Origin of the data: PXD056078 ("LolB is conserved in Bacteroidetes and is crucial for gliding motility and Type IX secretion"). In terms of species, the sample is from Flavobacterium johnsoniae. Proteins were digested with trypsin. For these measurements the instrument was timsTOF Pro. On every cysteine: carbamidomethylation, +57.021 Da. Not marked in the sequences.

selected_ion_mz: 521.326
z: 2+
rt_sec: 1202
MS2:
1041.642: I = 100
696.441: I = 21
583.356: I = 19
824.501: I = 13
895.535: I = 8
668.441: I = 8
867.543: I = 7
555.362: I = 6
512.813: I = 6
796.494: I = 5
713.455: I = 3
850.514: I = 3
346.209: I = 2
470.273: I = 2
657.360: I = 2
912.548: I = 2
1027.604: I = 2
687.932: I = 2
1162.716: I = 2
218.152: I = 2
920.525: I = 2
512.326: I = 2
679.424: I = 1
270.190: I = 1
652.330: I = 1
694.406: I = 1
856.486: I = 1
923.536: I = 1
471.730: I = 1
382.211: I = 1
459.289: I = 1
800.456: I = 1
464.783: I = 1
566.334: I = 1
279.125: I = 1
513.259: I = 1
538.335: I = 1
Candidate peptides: {"IREALLQAK": 0.99}
Calculated monoisotopic mass: 1040.6342 Da; Backbone bonds with an ion: 7 of 8; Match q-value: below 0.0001; Protein: Ribosome-binding ATPase YchF (ychF, A0A1J7BSA8); Protein positions: 166-174; Order taken from the database: E3-A4
Fragment matches: 218.15 y2, 346.21 y3, 459.29 y4, 464.78 y8²⁺, 270.19 b2, 470.27 b4, 583.36 b5, 696.44 b6, 824.50 b7, 895.54 b8, 382.21 b3-NH3, 566.33 b5-NH3, 555.36 a5, 867.54 a8, 512.81 precursor-NH3²⁺, 1041.64 precursor